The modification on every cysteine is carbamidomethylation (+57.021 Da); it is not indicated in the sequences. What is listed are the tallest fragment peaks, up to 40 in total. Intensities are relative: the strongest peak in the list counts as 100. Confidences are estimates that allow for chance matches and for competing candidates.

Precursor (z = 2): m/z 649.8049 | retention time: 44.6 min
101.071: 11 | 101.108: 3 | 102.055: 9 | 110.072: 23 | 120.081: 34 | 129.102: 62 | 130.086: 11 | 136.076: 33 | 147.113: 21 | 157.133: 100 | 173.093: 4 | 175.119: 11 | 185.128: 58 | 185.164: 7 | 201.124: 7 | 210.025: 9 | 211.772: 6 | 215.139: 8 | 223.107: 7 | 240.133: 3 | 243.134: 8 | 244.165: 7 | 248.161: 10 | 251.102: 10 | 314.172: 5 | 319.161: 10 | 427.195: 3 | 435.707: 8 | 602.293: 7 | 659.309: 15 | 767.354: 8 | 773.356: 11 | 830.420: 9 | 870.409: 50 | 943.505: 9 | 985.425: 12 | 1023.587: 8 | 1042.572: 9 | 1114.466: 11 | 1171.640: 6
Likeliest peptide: ALEDPNGPWGDK (confidence 99%)
Chemical formula: C57H83N15O20
Error: +1.1 ppm
Explained intensity: 60%
Backbone bonds with an ion: 8 of 11
Precursor neutral mass: 1297.595 Da
Order taken from the database: A1-L2, P8-W9, G10-D11
Fragment matches:
* 101.108 = imm. K
* 102.055 = imm. E
* 129.102 = y1-H2O
* 130.086 = y1-NH3
* 147.113 = y1
* 157.133 = a2
* 185.128 = b2
* 215.139 = int. LE-CO
* 243.134 = int. LE
* 314.172 = b3
* 319.161 = y3
* 427.195 = y8-NH3^2
* 435.707 = y8^2
* 602.293 = y5
* 659.309 = y6
* 773.356 = y7
* 870.409 = y8

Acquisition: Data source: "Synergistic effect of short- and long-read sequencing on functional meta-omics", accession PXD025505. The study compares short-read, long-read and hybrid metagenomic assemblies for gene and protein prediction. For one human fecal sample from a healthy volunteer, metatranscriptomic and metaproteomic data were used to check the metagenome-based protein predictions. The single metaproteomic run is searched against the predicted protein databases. Experimental condition: organism: human gut metagenome; material: feces; clinical group: healthy; extract: protein fraction from sequential DNA/RNA/protein extraction, in-gel tryptic digest. Proteolysis was carried out with trypsin. Spectra from Q Exactive HF.